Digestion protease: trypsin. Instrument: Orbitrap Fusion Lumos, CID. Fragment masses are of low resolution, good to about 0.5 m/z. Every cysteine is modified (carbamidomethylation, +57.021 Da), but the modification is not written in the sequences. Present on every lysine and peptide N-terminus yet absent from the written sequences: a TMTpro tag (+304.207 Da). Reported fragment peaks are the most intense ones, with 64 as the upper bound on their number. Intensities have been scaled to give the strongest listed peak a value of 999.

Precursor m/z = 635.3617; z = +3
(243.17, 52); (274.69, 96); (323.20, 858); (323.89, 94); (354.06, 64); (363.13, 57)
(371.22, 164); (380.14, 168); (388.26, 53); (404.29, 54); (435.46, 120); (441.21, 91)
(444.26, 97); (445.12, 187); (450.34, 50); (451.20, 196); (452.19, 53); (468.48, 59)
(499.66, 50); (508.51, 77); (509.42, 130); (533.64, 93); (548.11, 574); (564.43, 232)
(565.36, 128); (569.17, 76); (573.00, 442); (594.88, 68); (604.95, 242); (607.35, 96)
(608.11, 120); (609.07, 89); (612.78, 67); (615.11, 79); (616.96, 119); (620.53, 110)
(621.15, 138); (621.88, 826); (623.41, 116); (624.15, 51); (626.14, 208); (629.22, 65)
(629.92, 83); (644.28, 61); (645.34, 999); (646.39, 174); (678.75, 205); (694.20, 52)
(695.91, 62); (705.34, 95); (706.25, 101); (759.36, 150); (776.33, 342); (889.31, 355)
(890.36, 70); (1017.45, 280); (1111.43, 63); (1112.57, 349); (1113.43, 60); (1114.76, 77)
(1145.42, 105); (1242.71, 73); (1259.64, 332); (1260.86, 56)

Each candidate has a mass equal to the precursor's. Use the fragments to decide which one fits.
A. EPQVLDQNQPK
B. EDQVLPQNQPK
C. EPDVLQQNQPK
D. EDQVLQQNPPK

Choice D, EDQVLQQNPPK.

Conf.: 0.99
Interpreted peaks:
- y2²⁺, 274.69
- y3²⁺, 323.20
- y4²⁺, 380.14
- y5²⁺, 444.26
- b5²⁺, 445.12
- y1, 451.20
- y1 M+1, 452.19
- b6²⁺, 509.42
- y2, 548.11
- b7²⁺, 573.00
- b8-H2O²⁺, 621.15
- precursor-H2O³⁺, 629.22
- y3, 645.34
- y3 M+1, 646.39
- b9²⁺ or y9²⁺, 678.75
- y4, 759.36
- b4, 776.33
- b5, 889.31
- b5 M+1, 890.36
- b6, 1017.45
- b7, 1145.42
- b8, 1259.64